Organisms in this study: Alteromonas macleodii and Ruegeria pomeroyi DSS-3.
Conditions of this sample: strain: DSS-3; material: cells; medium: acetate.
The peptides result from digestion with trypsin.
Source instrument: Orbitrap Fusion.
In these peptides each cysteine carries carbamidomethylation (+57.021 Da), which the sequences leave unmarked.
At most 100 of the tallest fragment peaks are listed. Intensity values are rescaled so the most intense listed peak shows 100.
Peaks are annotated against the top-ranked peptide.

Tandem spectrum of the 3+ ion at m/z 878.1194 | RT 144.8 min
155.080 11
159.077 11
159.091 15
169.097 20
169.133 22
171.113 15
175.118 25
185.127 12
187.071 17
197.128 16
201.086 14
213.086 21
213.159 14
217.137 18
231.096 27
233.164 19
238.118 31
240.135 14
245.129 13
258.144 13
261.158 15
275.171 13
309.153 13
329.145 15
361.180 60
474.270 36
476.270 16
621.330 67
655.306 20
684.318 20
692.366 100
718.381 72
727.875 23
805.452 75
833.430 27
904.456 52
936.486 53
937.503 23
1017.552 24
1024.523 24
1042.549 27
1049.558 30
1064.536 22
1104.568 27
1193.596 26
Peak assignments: 169.097 (int. PA), 185.127 (int. LA), 187.071 (y2-18), 201.086 (int. AE), 217.137 (int. ML-28), 233.164 (int. FL-28), 245.129 (int. ML), 261.158 (int. FL), 329.145 (int. AEQ), 361.180 (y3), 474.270 (y4), 621.330 (y5), 692.366 (y6), 805.452 (y7), 936.486 (y8), 1024.523 (b11-18), 1042.549 (b11), 1064.536 (y9), 1193.596 (y10)
Sequence: LSTAAAQGQLTPASAAEQMLAFLREG [0.90]
Calculated monoisotopic mass: 2631.3327 Da
Mass error: +1.4 ppm
Bonds covered: 9 of 25
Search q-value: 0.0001
Neutral mass: 2631.336 Da
Residues the ladder does not order: L1-T11, P12-A16, R24-G26